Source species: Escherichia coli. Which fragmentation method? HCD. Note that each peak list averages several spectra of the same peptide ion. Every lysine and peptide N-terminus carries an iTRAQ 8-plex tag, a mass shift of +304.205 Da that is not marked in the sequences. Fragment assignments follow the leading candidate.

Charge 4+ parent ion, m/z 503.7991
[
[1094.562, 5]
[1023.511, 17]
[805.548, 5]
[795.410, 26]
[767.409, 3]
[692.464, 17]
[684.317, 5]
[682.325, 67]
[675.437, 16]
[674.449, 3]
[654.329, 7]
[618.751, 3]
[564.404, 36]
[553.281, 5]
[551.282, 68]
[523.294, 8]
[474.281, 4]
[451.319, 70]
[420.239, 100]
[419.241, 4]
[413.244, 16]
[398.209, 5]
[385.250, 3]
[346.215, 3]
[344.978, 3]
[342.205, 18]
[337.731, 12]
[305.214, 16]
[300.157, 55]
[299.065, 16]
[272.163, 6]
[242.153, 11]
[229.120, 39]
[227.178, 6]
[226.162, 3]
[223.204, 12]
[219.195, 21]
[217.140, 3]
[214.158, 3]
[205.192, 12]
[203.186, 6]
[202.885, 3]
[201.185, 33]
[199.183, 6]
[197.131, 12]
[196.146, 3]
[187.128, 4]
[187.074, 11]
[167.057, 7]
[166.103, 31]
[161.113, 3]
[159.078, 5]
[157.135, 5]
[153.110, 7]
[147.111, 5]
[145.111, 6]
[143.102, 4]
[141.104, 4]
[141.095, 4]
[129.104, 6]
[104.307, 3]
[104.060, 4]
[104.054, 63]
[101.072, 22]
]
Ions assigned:
| m/z | ion |
|---|---|
| 101.072 | imm(Q) |
| 104.054 | imm(M) |
| 159.078 | internal DA-CO |
| 187.074 | internal DA |
| 199.183 | internal LL-CO |
| 214.158 | internal IQ-CO |
| 226.162 | y1++ |
| 227.178 | internal LL |
| 229.120 | internal LD |
| 242.153 | internal IQ |
| 300.157 | internal LDA |
| 305.214 | tag ion |
| 342.205 | internal LLD |
| 413.244 | internal LLDA |
| 420.239 | b1 |
| 451.319 | y1 |
| 523.294 | a2 |
| 551.282 | b2 |
| 564.404 | y2 |
| 654.329 | a3 |
| 674.449 | y3-H2O |
| 675.437 | y3-NH3 |
| 682.325 | b3 |
| 692.464 | y3 |
| 767.409 | a4 |
| 795.410 | b4 |
| 805.548 | y4 |
| 1023.511 | b6 |
| 1094.562 | b7 |
Putative peptide: DMMLLDALIQLK
Match confidence: 99%
Mods: only the fixed ones
Formula: C76[13C]14H158N20[15N]2O24S2
Matched intensity: 73%
Bonds covered: 10 of 11
Protein's organism: Escherichia coli
Order taken from the database: L5-D6